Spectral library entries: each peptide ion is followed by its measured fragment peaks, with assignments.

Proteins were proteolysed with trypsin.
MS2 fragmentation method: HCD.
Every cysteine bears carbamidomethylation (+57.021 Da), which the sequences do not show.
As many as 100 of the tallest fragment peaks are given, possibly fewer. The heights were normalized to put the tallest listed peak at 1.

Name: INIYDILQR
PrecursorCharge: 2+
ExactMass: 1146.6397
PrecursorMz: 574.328
x: [120.081, 129.102, 132.076, 134.206, 136.076, 147.113, 159.092, 175.120, 183.114, 200.140, 201.124, 211.109, 228.135, 296.199, 416.264, 453.925, 459.253, 529.347, 644.380, 807.440, 920.524, 1034.562]
rel: [0.32, 0.22, 0.10, 0.10, 0.43, 0.18, 0.10, 0.18, 0.12, 0.35, 0.17, 0.21, 0.92, 0.11, 0.17, 0.10, 0.11, 0.26, 0.61, 1.00, 0.64, 0.36]
assignment: [null, null, null, null, "immonium Y", null, null, "y1+", null, "a2+", null, "b2-NH3+", "b2+", null, "y3+", null, null, "y4+", "y5+", "y6+", "y7+", "y8+"]
Estimated probability: 99%

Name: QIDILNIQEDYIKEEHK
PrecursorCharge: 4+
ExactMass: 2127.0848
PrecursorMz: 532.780
x: [155.118, 157.134, 171.077, 183.113, 197.129, 199.181, 200.140, 201.124, 214.156, 217.082, 225.099, 225.124, 228.135, 229.117, 230.115, 233.164, 241.084, 242.151, 245.078, 246.182, 249.160, 251.102, 251.153, 261.159, 266.162, 274.123, 275.082, 284.173, 296.197, 324.166, 339.167, 340.151, 341.221, 342.207, 357.178, 383.238, 388.165, 395.205, 408.141, 410.712, 413.215, 424.254, 425.242, 442.265, 452.251, 453.241, 456.242, 470.266, 473.256, 473.754, 501.251, 524.249, 542.259, 565.339, 566.326, 569.342, 577.764, 583.346, 586.781, 587.773, 595.786, 616.278, 640.381, 641.809, 642.305, 650.812, 651.310, 659.818, 670.353, 679.378, 680.366, 683.352, 697.393, 716.357, 721.359, 729.356, 734.402, 737.397, 754.419, 756.370, 764.871, 765.391, 773.385, 783.430, 793.445, 804.482, 847.481, 850.471, 867.507, 946.501, 965.517, 982.538, 1044.467, 1061.533, 1062.523, 1078.586, 1095.622, 1172.526, 1190.568, 1302.635]
rel: [0.14, 0.18, 0.08, 0.29, 0.29, 0.13, 0.63, 0.53, 0.25, 0.10, 0.10, 0.18, 0.41, 0.21, 0.10, 0.24, 0.08, 0.25, 0.09, 0.08, 0.11, 0.08, 0.08, 0.11, 0.14, 0.23, 0.17, 0.28, 0.09, 0.12, 0.39, 0.27, 0.12, 0.09, 0.56, 0.13, 0.38, 0.14, 0.08, 0.11, 0.11, 0.12, 0.24, 0.13, 0.52, 0.29, 0.14, 1.00, 0.10, 0.16, 0.35, 0.15, 0.26, 0.13, 0.09, 0.30, 0.10, 0.18, 0.28, 0.11, 0.34, 0.10, 0.29, 0.10, 0.20, 0.38, 0.95, 0.26, 0.45, 0.17, 0.14, 0.10, 0.15, 0.20, 0.10, 0.28, 0.12, 0.11, 0.43, 0.13, 0.14, 0.14, 0.13, 0.16, 0.08, 0.18, 0.09, 0.10, 0.10, 0.14, 0.09, 0.26, 0.08, 0.19, 0.13, 0.10, 0.21, 0.08, 0.20, 0.08]
assignment: [null, null, null, null, null, null, "internal-LN-CO", "internal-ID-CO", "a2+", "internal-ED-CO", null, "b2-NH3+", "internal-LN", "internal-ID", null, null, null, "b2+", "internal-ED", null, null, null, null, null, "y2-H2O+", null, null, "y2+", null, null, "b3-H2O+", "b3-NH3+", "internal-ILN", null, "b3+", null, null, "y3-H2O+", "internal-EDY", null, "y3+", null, null, "a4+", "b4-H2O+", "b4-NH3+", null, "b4+", null, "y7++", null, "y4-H2O+", "y4+", "b5-H2O+", "b5-NH3+", null, null, "b5+", "y9-H2O++", null, "y9++", null, null, null, null, "y10-H2O++", "y10-NH3++", "y10++", "y5+", "b6-H2O+", "b6-NH3+", null, "b6+", "y11++", null, null, null, null, null, null, "y12-NH3++", null, "y12++", "y6+", "b7-NH3+", null, null, null, null, "y7+", null, null, null, "y8+", null, null, null, null, "y9+", null]
Estimated probability: 99%

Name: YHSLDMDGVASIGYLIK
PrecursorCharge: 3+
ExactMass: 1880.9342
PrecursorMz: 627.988
x: [159.078, 159.099, 159.113, 171.114, 173.129, 175.119, 183.114, 185.166, 187.087, 187.108, 187.145, 197.129, 199.072, 199.181, 201.124, 215.139, 221.129, 227.100, 227.176, 229.120, 229.501, 233.166, 242.188, 243.136, 249.125, 254.151, 260.197, 261.162, 267.116, 272.163, 277.155, 284.169, 289.155, 298.140, 301.129, 316.151, 334.178, 367.233, 373.283, 388.175, 401.239, 403.202, 411.223, 413.736, 429.236, 444.319, 447.250, 453.193, 473.244, 486.719, 516.283, 531.355, 536.338, 538.272, 566.266, 577.347, 586.326, 593.369, 611.358, 616.273, 662.392, 672.333, 678.301, 680.363, 706.453, 724.443, 747.316, 779.398, 780.397, 793.481, 809.403, 825.457, 826.458, 844.321, 846.517, 855.485, 860.422, 862.342, 864.525, 891.355, 892.480, 893.476, 901.358, 919.362, 938.538, 939.542, 941.531, 990.435, 994.517, 997.591, 1018.436, 1019.412, 1040.550, 1050.586, 1067.586, 1068.589, 1141.589]
rel: [0.04, 0.02, 1.00, 0.02, 0.06, 0.03, 0.02, 0.02, 0.02, 0.49, 0.07, 0.08, 0.02, 0.05, 0.06, 0.17, 0.03, 0.02, 0.02, 0.03, 0.02, 0.06, 0.02, 0.05, 0.02, 0.03, 0.10, 0.03, 0.02, 0.04, 0.02, 0.03, 0.02, 0.04, 0.09, 0.26, 0.06, 0.02, 0.06, 0.03, 0.02, 0.06, 0.03, 0.02, 0.03, 0.03, 0.02, 0.02, 0.02, 0.03, 0.04, 0.10, 0.02, 0.02, 0.03, 0.02, 0.02, 0.15, 0.03, 0.06, 0.12, 0.02, 0.02, 0.04, 0.08, 0.02, 0.03, 0.04, 0.05, 0.16, 0.03, 0.17, 0.34, 0.02, 0.02, 0.03, 0.07, 0.03, 0.19, 0.03, 0.02, 0.07, 0.03, 0.22, 0.06, 0.18, 0.03, 0.02, 0.02, 0.02, 0.05, 0.02, 0.10, 0.04, 0.05, 0.30, 0.05]
assignment: [null, null, null, null, null, null, null, null, null, null, "y3++", null, null, null, null, null, null, null, null, null, null, null, "y2-H2O+", null, null, "internal-ASI-H2O", "y2+", null, null, "internal-ASI", null, null, null, null, "b2+", null, "internal-IGY", null, "y3+", null, null, null, null, null, null, null, null, null, null, null, null, null, "y4+", null, null, null, null, "y5+", null, "b5+", null, null, null, null, "y6+", null, "b6+", null, null, "y7+", null, null, null, "b7-H2O+", "y8-H2O+", null, null, "b7+", "y8+", null, null, null, "b8-H2O+", "b8+", null, null, null, "a9+", null, null, "b9+", null, null, null, null, null, null]
Estimated probability: 99%

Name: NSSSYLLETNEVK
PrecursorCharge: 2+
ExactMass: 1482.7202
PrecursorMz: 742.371
x: [157.061, 159.091, 174.088, 185.057, 201.124, 202.083, 204.135, 210.024, 244.093, 246.181, 253.096, 254.077, 271.104, 320.126, 341.114, 345.141, 353.687, 358.134, 445.241, 489.259, 560.286, 590.315, 719.361, 734.330, 822.429, 832.447, 945.525, 1007.482, 1094.543, 1108.594, 1165.141, 1195.621, 1282.638, 1283.659]
rel: [0.33, 0.21, 0.44, 0.11, 0.17, 0.80, 0.13, 0.12, 0.20, 0.18, 0.20, 0.15, 0.23, 0.14, 0.11, 0.13, 0.11, 0.18, 0.23, 0.11, 0.15, 0.44, 0.63, 0.11, 0.18, 1.00, 0.81, 0.26, 0.19, 0.35, 0.12, 0.42, 0.23, 0.22]
assignment: [null, null, "a2+", "b2-NH3+", null, "b2+", null, null, "internal-NE", "y2+", null, null, "b3-H2O+", null, null, "internal-ETN", null, "b4-H2O+", null, "y4+", null, "y5+", "y6+", null, null, "y7+", "y8+", null, null, "y9+", null, "y10+", "y11+", null]
Estimated probability: 99%